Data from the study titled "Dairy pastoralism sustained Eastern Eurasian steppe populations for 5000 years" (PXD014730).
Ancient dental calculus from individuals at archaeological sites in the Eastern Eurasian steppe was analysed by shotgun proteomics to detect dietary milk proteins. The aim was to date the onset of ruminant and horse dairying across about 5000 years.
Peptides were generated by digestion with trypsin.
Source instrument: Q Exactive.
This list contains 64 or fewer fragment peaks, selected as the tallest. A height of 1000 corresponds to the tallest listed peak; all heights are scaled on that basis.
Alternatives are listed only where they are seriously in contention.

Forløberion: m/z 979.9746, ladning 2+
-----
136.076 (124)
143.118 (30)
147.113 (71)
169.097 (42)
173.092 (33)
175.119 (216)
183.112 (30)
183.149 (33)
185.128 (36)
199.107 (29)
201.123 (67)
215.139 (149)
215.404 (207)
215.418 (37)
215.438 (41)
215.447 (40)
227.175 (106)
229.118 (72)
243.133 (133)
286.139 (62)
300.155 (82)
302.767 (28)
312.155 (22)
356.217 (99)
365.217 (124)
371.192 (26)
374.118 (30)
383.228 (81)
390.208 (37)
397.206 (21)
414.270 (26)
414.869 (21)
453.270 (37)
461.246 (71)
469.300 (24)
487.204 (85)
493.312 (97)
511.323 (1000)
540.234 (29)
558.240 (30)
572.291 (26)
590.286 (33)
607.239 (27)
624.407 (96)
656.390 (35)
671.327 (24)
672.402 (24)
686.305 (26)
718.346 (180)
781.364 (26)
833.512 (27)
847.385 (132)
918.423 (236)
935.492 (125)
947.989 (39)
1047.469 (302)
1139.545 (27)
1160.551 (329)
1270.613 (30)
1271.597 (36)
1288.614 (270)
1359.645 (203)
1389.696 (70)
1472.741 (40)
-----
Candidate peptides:
1) LEEDLAQLEAEGAEASQR: near certain
Molecular formula: C80H131N23O34
Theoretical neutral mass: 1957.9229 Da
Error: +6.0 ppm
Matched intensity: 48%
Backbone bonds with an ion: 13 of 17
Order not shown by the fragments: L1-E2, E3-D4, G12-A13, S16-Q17
Fragment assignments:
-----
136.076 (124) ?
143.118 (30) ?
147.113 (71) ?
169.097 (42) ?
173.092 (33) ?
175.119 (216) y1
183.112 (30) ?
183.149 (33) ?
185.128 (36) internal LA
199.107 (29) ?
201.123 (67) internal DL-CO
215.139 (149) a2
215.404 (207) ?
215.418 (37) ?
215.438 (41) ?
215.447 (40) ?
227.175 (106) ?
229.118 (72) internal DL
243.133 (133) b2
286.139 (62) ?
300.155 (82) internal DLA
302.767 (28) ?
312.155 (22) ?
356.217 (99) ?
365.217 (124) ?
371.192 (26) internal QLE
374.118 (30) internal EED
383.228 (81) ?
390.208 (37) y3
397.206 (21) ?
414.270 (26) ?
414.869 (21) ?
453.270 (37) ?
461.246 (71) y4
469.300 (24) ?
487.204 (85) b4
493.312 (97) ?
511.323 (1000) ?
540.234 (29) ?
558.240 (30) ?
572.291 (26) ?
590.286 (33) y5
607.239 (27) ?
624.407 (96) ?
656.390 (35) ?
671.327 (24) b6
672.402 (24) ?
686.305 (26) ?
718.346 (180) y7
781.364 (26) b7-H2O
833.512 (27) ?
847.385 (132) y8
918.423 (236) y9
935.492 (125) ?
947.989 (39) ?
1047.469 (302) y10
1139.545 (27) ?
1160.551 (329) y11
1270.613 (30) y12-H2O
1271.597 (36) y12-NH3
1288.614 (270) y12
1359.645 (203) y13
1389.696 (70) ?
1472.741 (40) y14
-----